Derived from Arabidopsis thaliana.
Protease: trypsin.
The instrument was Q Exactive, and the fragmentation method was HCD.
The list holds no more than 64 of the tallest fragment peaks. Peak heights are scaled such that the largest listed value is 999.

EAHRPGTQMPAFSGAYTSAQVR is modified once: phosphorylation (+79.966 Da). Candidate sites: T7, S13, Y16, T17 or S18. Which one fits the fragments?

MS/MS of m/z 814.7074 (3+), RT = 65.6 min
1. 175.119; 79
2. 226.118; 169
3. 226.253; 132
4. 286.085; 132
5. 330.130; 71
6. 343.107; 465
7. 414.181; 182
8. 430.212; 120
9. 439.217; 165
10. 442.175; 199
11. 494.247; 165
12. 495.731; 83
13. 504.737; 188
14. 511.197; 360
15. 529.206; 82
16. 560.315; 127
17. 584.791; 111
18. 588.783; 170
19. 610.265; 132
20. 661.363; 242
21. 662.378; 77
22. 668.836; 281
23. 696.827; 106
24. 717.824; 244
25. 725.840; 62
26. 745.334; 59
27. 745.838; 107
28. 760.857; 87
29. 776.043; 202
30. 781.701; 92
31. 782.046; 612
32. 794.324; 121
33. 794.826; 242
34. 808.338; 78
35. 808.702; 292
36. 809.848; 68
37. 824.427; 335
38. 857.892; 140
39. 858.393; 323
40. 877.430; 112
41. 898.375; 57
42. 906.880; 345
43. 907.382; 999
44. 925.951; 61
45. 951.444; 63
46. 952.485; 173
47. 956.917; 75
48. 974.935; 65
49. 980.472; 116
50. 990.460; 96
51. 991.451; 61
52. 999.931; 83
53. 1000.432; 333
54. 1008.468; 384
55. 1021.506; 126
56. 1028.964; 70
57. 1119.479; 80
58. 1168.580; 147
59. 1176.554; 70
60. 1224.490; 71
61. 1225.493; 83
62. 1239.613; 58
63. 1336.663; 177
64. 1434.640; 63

The site is S13: EAHRPGTQMPAFS[Phospho]GAYTSAQVR. b15++ at 809.848, y7 at 824.427 and y9 at 952.485 will fit S13 but will not fit Y16. A fit to y6 at 661.363, y7 at 824.427 and y9 at 952.485 is obtained with S13 and not with T17. Take y6 at 661.363, y7 at 824.427 and y9 at 952.485: this evidence fits S13 and not S18.

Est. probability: 0.99
Ions assigned:
782.05 → p-H3PO4+++
1008.47 → b9
824.43 → y7
808.70 → p-H2O+++
668.84 → y13-H3PO4++
717.82 → y13++
661.36 → y6
504.74 → b9++
1336.66 → y13-H3PO4
952.49 → y9
588.78 → b11++
439.22 → b8++
494.25 → b4
1168.58 → y11-H3PO4
560.32 → y5
1021.51 → y10-H3PO4
430.21 → b8-H2O++
980.47 → a9
877.43 → b8
584.79 → y11-H3PO4++
696.83 → b13-H3PO4++
990.46 → b9-H2O
760.86 → b15-H3PO4++
495.73 → b9-H2O++
1119.48 → y10
175.12 → y1
1176.55 → b11
809.85 → b15++
974.94 → y18++
1434.64 → y13
925.95 → y18-H3PO4++
991.45 → b9-NH3
1239.61 → y12-H3PO4